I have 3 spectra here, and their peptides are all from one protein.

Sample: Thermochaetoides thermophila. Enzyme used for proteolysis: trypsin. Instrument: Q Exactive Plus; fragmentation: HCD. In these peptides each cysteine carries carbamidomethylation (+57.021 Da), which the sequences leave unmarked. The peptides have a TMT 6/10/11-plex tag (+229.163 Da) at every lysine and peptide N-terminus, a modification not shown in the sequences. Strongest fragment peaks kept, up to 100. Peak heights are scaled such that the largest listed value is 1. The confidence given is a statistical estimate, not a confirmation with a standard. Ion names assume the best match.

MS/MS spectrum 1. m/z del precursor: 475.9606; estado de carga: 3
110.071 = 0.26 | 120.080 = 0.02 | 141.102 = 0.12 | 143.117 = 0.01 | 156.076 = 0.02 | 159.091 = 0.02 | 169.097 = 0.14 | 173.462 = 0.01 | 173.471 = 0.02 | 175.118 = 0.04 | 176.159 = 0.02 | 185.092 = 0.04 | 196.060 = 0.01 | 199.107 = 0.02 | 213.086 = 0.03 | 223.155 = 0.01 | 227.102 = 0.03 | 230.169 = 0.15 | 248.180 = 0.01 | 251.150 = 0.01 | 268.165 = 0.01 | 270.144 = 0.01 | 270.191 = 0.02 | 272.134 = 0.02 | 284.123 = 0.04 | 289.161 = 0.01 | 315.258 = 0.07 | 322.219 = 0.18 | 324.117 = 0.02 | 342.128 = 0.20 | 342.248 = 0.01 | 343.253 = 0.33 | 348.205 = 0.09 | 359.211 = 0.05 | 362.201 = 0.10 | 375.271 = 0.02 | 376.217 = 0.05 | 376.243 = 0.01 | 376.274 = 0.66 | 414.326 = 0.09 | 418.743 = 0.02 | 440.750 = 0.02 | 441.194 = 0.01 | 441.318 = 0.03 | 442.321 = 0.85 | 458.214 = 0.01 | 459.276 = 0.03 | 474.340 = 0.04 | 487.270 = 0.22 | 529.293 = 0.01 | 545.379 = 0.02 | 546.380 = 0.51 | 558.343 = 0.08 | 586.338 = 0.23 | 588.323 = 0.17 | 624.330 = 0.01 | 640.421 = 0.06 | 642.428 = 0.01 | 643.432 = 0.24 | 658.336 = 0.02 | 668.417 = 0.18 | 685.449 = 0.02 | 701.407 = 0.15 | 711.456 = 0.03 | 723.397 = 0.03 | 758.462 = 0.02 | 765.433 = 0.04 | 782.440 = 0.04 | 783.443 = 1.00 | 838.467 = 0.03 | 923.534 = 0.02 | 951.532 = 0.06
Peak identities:
m/z 376.274: y1 +K
m/z 546.380: y3 +AV
m/z 643.432: y4 +P
m/z 322.219: y4++
m/z 758.462: y5 +D
m/z 343.253: b1 +L
m/z 442.321: b2 +V
m/z 668.417: b4 +PE
m/z 783.443: b5 +D
m/z 951.532: b7 +PA
m/z 765.433: b5-H2O
m/z 315.258: a1
m/z 414.326: a2
m/z 640.421: a4
m/z 923.534: a7
m/z 141.102: int. PA-CO
m/z 169.097: int. PA
m/z 185.092: int. DP-CO
m/z 199.107: int. PE-CO
m/z 213.086: int. DP
m/z 227.102: int. PE
m/z 268.165: int. PAV
m/z 284.123: int. DPA
m/z 324.117: int. PED-H2O
m/z 342.128: int. PED
m/z 441.194: int. VPED
m/z 230.169: cleaved tag
ID: LVPEDPAVK
Estimated confidence: very high
Another precursor seems to contribute: EQVHLLWNR/3 at m/z 475.27, with y1 175.118, y2 289.161, b2 487.270, b3 586.338, y4 588.323, y5 701.407, b4 723.397, y6 838.467

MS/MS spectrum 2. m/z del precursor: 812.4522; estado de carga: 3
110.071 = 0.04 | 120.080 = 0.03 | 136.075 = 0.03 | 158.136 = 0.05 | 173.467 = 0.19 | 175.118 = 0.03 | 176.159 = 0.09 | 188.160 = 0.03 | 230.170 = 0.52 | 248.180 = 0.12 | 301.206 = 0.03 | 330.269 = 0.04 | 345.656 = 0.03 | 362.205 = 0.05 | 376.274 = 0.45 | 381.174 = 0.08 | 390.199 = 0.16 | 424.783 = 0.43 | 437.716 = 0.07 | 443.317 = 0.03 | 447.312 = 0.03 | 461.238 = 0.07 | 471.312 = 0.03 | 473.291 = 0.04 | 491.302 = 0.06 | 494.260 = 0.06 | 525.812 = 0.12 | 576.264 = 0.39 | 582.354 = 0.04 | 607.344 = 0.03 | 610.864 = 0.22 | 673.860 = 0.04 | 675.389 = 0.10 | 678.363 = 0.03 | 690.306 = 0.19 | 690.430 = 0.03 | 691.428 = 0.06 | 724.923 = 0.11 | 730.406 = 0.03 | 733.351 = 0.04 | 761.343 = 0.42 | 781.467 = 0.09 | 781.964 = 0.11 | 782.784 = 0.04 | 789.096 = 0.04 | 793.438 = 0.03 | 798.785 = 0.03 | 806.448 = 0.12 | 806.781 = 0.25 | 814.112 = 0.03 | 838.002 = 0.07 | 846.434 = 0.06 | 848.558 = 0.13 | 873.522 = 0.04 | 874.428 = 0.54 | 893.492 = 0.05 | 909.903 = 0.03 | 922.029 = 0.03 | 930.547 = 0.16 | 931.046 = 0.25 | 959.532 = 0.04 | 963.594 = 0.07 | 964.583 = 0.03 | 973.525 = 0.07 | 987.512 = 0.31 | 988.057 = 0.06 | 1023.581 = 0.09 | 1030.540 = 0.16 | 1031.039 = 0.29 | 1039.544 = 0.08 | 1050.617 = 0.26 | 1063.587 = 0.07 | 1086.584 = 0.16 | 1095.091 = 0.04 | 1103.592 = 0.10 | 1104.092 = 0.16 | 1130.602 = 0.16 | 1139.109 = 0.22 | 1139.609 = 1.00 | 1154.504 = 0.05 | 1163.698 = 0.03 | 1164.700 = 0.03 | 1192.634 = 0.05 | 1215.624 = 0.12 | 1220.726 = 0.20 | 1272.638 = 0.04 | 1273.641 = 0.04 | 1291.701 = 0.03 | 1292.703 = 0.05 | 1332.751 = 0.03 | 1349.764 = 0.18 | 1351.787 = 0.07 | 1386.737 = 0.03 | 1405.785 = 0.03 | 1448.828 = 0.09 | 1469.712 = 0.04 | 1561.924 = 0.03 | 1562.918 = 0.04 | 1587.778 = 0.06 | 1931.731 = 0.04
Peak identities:
m/z 376.274: y1 +K
m/z 491.302: y2 +D
m/z 848.558: y3 +K
m/z 424.783: y3++
m/z 963.594: y4 +D
m/z 1050.617: y5 +S
m/z 525.812: y5++
m/z 1163.698: y6 +I
m/z 582.354: y6++
m/z 1220.726: y7 +G
m/z 610.864: y7++
m/z 1349.764: y8 +E
m/z 675.389: y8++
m/z 1448.828: y9 +V
m/z 724.923: y9++
m/z 1561.924: y10 +L
m/z 781.467: y10++
m/z 838.002: y11++ +L
m/z 873.522: y12++ +A
m/z 930.547: y13++ +N
m/z 988.057: y14++ +D
m/z 1023.581: y15++ +A
m/z 390.199: b1 +C
m/z 461.238: b2 +A
m/z 576.264: b3 +D
m/z 690.306: b4 +N
m/z 761.343: b5 +A
m/z 874.428: b6 +L
m/z 987.512: b7 +L
m/z 1086.584: b8 +V
m/z 1215.624: b9 +E
m/z 1272.638: b10 +G
m/z 1587.778: b13 +ISD
m/z 1030.540: b15++ +KD
m/z 473.291: y2-H2O
m/z 1332.751: y8-NH3
m/z 922.029: y13-NH3++
m/z 362.205: a1
m/z 733.351: a5
m/z 846.434: a6
m/z 806.448: p-H2O+++
m/z 806.781: p-NH3+++
m/z 230.170: cleaved tag
m/z 781.964: y10++ isotope
m/z 931.046: y13++ isotope
m/z 1031.039: b15++ isotope
m/z 1164.700: y6 isotope
m/z 1273.641: b10 isotope
m/z 1562.918: y10 isotope
ID: CADNALLVEGISDKDK
Estimated confidence: very high

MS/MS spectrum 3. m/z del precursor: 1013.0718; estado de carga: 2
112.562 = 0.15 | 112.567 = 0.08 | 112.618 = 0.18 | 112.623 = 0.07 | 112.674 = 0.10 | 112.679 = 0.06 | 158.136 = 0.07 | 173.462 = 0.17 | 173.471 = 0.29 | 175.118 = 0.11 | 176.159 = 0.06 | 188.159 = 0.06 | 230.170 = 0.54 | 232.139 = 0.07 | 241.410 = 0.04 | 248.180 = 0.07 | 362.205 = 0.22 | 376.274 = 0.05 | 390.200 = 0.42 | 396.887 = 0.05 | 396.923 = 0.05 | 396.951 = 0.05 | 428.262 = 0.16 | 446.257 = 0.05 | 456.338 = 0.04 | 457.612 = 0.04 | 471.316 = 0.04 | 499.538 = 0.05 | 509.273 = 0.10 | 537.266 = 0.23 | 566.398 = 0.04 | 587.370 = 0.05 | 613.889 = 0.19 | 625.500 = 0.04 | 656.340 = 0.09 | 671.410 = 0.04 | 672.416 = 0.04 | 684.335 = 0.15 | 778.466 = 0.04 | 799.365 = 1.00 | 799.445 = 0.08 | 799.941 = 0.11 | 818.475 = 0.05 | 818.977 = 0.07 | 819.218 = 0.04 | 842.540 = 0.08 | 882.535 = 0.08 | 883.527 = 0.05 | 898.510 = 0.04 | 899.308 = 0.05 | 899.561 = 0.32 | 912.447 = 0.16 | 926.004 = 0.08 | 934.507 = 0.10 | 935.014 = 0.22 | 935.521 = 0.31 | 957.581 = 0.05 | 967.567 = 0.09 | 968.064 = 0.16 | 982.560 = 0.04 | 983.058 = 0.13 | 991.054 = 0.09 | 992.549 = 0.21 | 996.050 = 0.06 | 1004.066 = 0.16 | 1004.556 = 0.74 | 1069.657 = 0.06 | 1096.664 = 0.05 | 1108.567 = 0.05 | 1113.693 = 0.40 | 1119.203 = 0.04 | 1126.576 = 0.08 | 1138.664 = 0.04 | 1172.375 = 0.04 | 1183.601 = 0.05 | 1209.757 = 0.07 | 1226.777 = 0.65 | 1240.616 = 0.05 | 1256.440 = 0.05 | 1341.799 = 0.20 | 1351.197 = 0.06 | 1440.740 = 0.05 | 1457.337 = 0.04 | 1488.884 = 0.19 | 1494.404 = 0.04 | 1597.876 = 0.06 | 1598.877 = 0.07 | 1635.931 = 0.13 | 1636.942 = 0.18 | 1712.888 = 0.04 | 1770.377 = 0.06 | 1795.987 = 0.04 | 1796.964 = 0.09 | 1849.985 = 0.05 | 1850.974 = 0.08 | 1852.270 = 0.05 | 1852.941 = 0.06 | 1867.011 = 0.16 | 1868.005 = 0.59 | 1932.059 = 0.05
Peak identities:
m/z 175.118: y1 +R
m/z 232.139: y2 +G
m/z 428.262: y4 +PV
m/z 842.540: y6 +GK
m/z 899.561: y7 +G
m/z 1113.693: y9 +TI
m/z 1226.777: y10 +I
m/z 613.889: y10++
m/z 1341.799: y11 +D
m/z 671.410: y11++
m/z 1488.884: y12 +F
m/z 1635.931: y13 +F
m/z 818.475: y13++
m/z 390.200: b1 +C
m/z 537.266: b2 +F
m/z 684.335: b3 +F
m/z 799.365: b4 +D
m/z 912.447: b5 +I
m/z 1126.576: b7 +TI
m/z 1183.601: b8 +G
m/z 1240.616: b9 +G
m/z 1597.876: b10 +K
m/z 799.445: b10++
m/z 926.004: b13++ +PVG
m/z 882.535: y7-NH3
m/z 1096.664: y9-NH3
m/z 1209.757: y10-NH3
m/z 1108.567: b7-H2O
m/z 362.205: a1
m/z 509.273: a2
m/z 656.340: a3
m/z 1004.066: p-H2O++
m/z 1004.556: p-NH3++
m/z 230.170: cleaved tag
m/z 799.941: b10++ isotope
m/z 818.977: y13++ isotope
m/z 1598.877: b10 isotope
m/z 1636.942: y13 isotope
ID: CFFDITIGGKPVGR
Estimated confidence: very high

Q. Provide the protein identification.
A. peptidylprolyl isomerase (CTHT_0046150, G0S9J9, Chaetomium thermophilum).

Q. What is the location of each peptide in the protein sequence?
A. CFFDITIGGKPVGR (20-33), CADNALLVEGISDKDK (302-317), LVPEDPAVK (347-355).

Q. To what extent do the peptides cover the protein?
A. They cover 10% of the protein, 39 of its 382 residues.